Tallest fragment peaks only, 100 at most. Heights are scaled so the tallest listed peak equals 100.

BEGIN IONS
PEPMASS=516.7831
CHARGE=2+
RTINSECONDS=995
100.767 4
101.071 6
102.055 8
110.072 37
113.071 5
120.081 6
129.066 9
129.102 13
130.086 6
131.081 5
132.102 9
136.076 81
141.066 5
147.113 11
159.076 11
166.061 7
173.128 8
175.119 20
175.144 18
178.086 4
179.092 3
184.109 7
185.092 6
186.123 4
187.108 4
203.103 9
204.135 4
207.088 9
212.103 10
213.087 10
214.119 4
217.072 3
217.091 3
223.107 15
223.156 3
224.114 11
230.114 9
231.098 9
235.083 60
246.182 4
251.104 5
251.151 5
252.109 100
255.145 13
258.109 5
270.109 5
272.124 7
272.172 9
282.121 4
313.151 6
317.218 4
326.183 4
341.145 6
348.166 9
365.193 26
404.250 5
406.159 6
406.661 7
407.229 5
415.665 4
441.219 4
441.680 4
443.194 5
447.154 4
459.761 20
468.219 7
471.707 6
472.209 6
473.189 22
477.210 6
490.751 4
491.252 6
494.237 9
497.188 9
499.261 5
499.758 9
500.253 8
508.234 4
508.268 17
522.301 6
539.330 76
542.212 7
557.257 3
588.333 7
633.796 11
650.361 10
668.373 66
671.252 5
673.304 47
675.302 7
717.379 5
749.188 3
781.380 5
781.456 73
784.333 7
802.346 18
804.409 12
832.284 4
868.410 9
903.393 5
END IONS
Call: NHIEPVAPR
Estimated confidence: high
Modified residues: none
Calculated mass: 1031.5512 Da
Intensity explained: 48%
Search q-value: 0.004
Species: Mycobacterium tuberculosis
Precursor neutral mass: 1031.552 Da
Termini: one end was not made by the enzyme
Peak identities:
* 175.119 = y1
* 272.172 = y2
* 539.330 = y5
* 668.373 = y6
* 781.456 = y7
* 459.761 = y8++
* 252.109 = b2
* 365.193 = b3
* 494.237 = b4
* 255.145 = y2-NH3
* 326.183 = y3-NH3
* 522.301 = y5-NH3
* 650.361 = y6-H2O
* 235.083 = b2-NH3
* 348.166 = b3-NH3
* 477.210 = b4-NH3
* 224.114 = a2
* 508.268 = precursor-NH3++
* 223.156 = internal HI-CO
* 251.151 = internal HI
* 102.055 = immonium E
* 110.072 = immonium H

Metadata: Species in the dataset: Homo sapiens and Mycobacterium tuberculosis H37Rv. Conditions of this sample: material: exhaled breath condensate; extract: total protein, trypsin digest. Cleaved with trypsin. What were the spectra measured on? Q Exactive HF-X.